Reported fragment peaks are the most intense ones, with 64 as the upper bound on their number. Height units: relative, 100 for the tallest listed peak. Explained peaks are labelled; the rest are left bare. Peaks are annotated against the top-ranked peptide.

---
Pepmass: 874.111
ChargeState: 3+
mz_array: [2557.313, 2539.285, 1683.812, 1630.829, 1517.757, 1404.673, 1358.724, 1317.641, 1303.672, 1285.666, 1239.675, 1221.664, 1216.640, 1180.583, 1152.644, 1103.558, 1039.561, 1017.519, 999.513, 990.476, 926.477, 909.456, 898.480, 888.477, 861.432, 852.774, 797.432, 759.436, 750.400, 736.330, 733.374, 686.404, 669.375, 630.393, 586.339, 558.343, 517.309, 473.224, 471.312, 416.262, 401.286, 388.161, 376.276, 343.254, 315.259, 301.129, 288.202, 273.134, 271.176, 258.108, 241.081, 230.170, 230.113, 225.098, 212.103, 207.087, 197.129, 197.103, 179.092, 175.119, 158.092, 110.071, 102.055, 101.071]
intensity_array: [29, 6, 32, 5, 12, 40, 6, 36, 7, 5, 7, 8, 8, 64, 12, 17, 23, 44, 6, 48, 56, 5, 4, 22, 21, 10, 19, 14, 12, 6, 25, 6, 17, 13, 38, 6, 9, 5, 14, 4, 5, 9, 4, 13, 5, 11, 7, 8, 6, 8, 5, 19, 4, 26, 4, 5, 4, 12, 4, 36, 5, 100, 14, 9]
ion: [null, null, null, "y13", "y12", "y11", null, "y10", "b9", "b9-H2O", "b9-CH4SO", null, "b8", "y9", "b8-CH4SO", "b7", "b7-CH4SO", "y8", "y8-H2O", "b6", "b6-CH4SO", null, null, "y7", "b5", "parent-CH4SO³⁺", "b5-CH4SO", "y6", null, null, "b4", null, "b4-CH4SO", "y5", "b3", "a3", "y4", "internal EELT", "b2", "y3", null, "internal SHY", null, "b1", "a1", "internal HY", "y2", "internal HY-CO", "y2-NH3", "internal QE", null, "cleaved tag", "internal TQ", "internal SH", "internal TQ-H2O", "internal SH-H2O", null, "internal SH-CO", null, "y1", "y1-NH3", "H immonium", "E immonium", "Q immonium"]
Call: [+229.1629]-LQDM[+15.9949]QEIISHYEEELTQLR (very high, 99%)
Mods: a TMT 6/10/11-plex tag on the N-terminus and oxidation on M4 | Order not shown by the fragments: none

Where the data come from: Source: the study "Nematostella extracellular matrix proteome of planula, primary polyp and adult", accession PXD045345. This one is from Nematostella vectensis. Digestion of the proteins employed trypsin. Measurements were performed with Q Exactive as the instrument.